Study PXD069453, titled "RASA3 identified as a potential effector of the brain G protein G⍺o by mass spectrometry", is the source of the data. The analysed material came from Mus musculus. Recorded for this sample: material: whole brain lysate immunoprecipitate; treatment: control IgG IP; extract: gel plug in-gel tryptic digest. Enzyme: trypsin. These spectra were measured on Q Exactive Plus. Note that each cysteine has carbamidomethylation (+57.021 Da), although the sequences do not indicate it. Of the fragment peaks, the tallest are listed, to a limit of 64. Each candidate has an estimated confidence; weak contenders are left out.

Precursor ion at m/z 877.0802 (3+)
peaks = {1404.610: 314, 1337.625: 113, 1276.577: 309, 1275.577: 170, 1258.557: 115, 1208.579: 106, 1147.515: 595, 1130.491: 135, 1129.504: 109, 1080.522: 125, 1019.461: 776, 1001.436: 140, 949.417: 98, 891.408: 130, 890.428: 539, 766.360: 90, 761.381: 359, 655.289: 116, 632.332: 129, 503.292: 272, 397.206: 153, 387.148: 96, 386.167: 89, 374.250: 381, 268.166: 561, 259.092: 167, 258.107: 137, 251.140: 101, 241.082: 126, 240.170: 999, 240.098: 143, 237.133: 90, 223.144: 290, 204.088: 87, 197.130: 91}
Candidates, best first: {"(+26)-QLEEEKNSLQEQQEEEEEARK": 0.85}
Modified residues: an acetaldehyde adduct on the N-terminus; Monoisotopic mass: 2628.2151 Da; Mass error: +1.4 ppm; Source protein: Myosin-10 (Myh10, Q61879); Neutral mass: 2628.219 Da; Order taken from the database: Q1-L2, K6-Q10, A19-K21
Annotation: 240.098 (internal-QE-H2O), 240.170 (a2), 241.082 (internal-EE-H2O), 251.140 (b2-NH3), 258.107 (internal-QE), 259.092 (internal-EE), 268.166 (b2), 374.250 (y3), 386.167 (internal-QEQ), 387.148 (internal-QEE), 397.206 (b3), 503.292 (y4), 632.332 (y5), 655.289 (b5), 761.381 (y6), 766.360 (b6-NH3), 890.428 (y7), 1001.436 (y8-H2O), 1019.461 (y8), 1080.522 (b9-NH3), 1129.504 (y9-H2O), 1130.491 (y9-NH3), 1147.515 (y9), 1208.579 (b10-NH3), 1258.557 (y10-NH3), 1275.577 (y10), 1337.625 (b11-NH3), 1404.610 (y11)